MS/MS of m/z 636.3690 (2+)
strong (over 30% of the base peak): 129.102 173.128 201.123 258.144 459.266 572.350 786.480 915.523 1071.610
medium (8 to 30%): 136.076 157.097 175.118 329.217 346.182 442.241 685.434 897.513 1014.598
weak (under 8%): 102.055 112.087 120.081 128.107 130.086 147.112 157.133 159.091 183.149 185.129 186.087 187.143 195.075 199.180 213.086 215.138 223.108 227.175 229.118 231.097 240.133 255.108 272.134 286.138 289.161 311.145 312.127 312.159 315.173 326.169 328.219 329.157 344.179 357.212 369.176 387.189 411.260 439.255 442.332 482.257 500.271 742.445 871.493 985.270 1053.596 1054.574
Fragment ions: y1 +R at 175.118, y2 +N at 289.161, y3 +G at 346.182, y4 +L at 459.266, y5 +I at 572.350, y6 +L at 685.434, y7 +T at 786.480, y8 +E at 915.523, y9 +V at 1014.598, y10 +G at 1071.610, b2 +SL at 201.123, b3 +G at 258.144, b4 +V at 357.212, y2-NH3 at 272.134, y3-NH3 at 329.157, y4-NH3 at 442.241, y8-H2O at 897.513, y10-H2O at 1053.596, b3-H2O at 240.133, a2 at 173.128, a4 at 329.217, internal GV-CO at 129.102, internal GV at 157.097, internal TL-CO at 187.143, internal LI-CO at 199.180, internal ET-H2O at 213.086, internal TL at 215.138, internal LI at 227.175, internal VE at 229.118, internal ET at 231.097, internal GVE at 286.138, internal ETL-H2O at 326.169, internal ETL at 344.179, internal GVET at 387.189, imm E at 102.055, imm R-NH3 at 112.087
Matches: {"SLGVETLILGNR": "99%"}
PTMs: none | Precursor error: -0.8 ppm | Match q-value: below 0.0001 | Precursor neutral mass: 1270.723 Da

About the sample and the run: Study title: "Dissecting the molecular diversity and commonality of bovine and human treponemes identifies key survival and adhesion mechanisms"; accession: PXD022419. Experimental condition: material: cell pellet. The digesting enzyme was trypsin. Data acquired on Q Exactive.